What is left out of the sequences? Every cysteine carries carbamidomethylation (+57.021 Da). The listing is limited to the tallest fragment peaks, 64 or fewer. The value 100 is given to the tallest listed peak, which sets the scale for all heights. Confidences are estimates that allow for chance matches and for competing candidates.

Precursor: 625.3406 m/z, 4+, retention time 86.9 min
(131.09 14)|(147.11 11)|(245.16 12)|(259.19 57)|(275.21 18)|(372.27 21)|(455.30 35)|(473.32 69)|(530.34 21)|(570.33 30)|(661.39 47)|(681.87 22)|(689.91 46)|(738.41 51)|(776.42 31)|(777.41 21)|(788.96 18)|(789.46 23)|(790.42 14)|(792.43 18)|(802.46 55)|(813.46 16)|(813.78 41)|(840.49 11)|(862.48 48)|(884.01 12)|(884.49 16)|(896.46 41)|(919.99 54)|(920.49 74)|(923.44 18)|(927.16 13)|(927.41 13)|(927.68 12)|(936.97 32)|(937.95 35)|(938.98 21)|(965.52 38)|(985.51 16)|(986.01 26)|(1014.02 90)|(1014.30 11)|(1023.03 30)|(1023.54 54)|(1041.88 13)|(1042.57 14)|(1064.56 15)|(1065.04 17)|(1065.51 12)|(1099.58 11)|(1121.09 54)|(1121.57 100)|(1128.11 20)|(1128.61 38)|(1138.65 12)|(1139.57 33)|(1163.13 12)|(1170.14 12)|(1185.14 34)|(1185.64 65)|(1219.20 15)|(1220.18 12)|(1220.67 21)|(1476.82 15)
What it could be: {"LNLPDYYKIIKTPM[Oxidation]DMGTIKK": "confident, 99%"}
Elemental formula: C114H188N26O32S2 | Calculated mass: 2497.3324 Da | Error: +0.3 ppm | Protein match: Bromodomain-containing protein 4 (BRD4, O60885) | Protein positions: 92-112 | Organism: Homo sapiens
Ions assigned: {"y1": 147.11, "y2": 275.21, "y7": 792.43, "z1": 131.09, "z2": 259.19, "z3": 372.27, "z4": 473.32, "z5": 530.34, "z6": 661.39, "z7": 776.42, "z8": 923.44, "z12++": 681.87, "z13++": 738.41, "z14++": 802.46, "z16++": 965.52, "z17++": 1023.03, "z19++": 1128.11, "c2": 245.16, "c4": 455.30, "c5": 570.33, "c7": 896.46, "c11++": 689.91, "c13++": 788.96, "c14++": 862.48, "c15++": 919.99, "c16++": 985.51, "c17++": 1014.02, "c18++": 1064.56, "c19++": 1121.09, "c20++": 1185.14, "c20+++": 790.42, "z13+H": 1476.82, "c8-H": 1023.54, "c13++ iso1": 789.46, "c15++ iso1": 920.49, "c16++ iso1": 986.01, "z19++ iso1": 1128.61, "c20++ iso1": 1185.64}

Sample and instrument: Taxon: Homo sapiens. For digestion, trypsin was used. Setup: Orbitrap Fusion Lumos, ETD.